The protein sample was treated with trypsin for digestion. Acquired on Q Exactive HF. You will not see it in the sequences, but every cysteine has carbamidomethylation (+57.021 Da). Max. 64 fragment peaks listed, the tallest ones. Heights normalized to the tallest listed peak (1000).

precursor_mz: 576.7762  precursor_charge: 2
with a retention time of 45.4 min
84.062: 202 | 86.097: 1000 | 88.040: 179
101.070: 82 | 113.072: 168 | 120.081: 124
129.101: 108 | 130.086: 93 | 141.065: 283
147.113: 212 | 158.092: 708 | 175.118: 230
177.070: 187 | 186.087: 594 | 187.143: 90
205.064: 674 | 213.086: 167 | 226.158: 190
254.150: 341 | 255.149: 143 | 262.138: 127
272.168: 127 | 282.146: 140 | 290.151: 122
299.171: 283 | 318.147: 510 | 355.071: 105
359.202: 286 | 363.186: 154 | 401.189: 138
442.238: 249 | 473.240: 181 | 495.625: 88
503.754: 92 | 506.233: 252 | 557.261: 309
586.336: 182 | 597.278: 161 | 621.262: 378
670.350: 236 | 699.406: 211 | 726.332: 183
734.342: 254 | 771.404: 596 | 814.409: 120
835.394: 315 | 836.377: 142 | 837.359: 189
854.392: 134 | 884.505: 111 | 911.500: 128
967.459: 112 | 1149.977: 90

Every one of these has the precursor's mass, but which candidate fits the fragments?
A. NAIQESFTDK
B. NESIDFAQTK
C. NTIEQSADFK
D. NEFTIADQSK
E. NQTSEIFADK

NAIQESFTDK, option A. Matched b and y ions by option: 9 for A, 1 for B, 1 for C, 1 for D and 2 for E.

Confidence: very likely, 90%
Interpreted peaks:
147.113: y1
262.138: y2
363.186: y3
597.278: y5
726.332: y6
854.392: y7
967.459: y8
186.087: b2
299.171: b3
129.101: y1-H2O
130.086: y1-NH3
836.377: y7-H2O
837.359: y7-NH3
282.146: b3-NH3
158.092: a2
86.097: imm(L/I)
88.040: imm(D)
101.070: imm(Q)
120.081: imm(F)